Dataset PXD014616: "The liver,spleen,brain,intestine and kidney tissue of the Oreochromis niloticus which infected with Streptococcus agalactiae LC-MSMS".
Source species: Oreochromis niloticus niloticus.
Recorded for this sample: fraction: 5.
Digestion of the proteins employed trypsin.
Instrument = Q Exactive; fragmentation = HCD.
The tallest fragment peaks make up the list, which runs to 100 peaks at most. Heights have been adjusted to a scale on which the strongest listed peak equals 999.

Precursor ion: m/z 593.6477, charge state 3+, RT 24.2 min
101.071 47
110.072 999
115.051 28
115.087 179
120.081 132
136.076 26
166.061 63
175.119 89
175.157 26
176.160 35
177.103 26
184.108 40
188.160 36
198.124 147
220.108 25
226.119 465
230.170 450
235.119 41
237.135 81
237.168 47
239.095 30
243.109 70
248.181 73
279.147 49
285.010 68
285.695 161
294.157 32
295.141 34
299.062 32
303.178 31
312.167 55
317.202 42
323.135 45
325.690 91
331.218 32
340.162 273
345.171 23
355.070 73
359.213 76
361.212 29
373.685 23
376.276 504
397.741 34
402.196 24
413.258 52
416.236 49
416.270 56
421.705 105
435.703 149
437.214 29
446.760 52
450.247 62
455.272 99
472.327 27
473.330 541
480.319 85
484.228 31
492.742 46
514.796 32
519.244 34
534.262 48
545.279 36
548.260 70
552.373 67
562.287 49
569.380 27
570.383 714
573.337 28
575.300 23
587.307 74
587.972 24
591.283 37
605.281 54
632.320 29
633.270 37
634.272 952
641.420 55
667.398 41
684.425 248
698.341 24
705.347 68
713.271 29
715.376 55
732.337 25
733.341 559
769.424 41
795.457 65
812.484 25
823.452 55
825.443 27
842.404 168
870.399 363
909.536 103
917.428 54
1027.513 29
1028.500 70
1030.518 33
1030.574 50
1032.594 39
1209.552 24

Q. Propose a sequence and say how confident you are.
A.
- (+229.16)-EC(+57.02)DVHPQNPPK(+229.16) [confident, 99%]

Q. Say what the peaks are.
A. 101.071 = Imm-Q, 110.072 = Imm-H, 198.124 = internal PQ-CO, 226.119 = internal PQ, 230.170 = intact tag, 235.119 = internal HP, 237.135 = internal VH, 237.168 = y2 2+, 243.109 = internal QN, 285.695 = y3 2+, 331.218 = a1, 340.162 = internal PQN, 359.213 = b1, 376.276 = y1, 435.703 = b5 2+, 437.214 = internal PQNP, 446.760 = y6-NH3 2+, 455.272 = y6 2+, 473.330 = y2, 484.228 = b6 2+, 519.244 = b2, 548.260 = b7 2+, 552.373 = y3-H2O, 570.383 = y3, 573.337 = y8 2+, 587.972 = prec-NH3 3+, 605.281 = b8 2+, 634.272 = b3, 667.398 = y4-NH3, 684.425 = y4, 705.347 = a4, 733.341 = b4, 795.457 = y5-NH3, 812.484 = y5, 842.404 = a5, 870.399 = b5, 909.536 = y6, 1209.552 = b8

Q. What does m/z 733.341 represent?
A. At m/z 733.341: b4, corresponding to the first 4 residues (ECDV), charge 1+.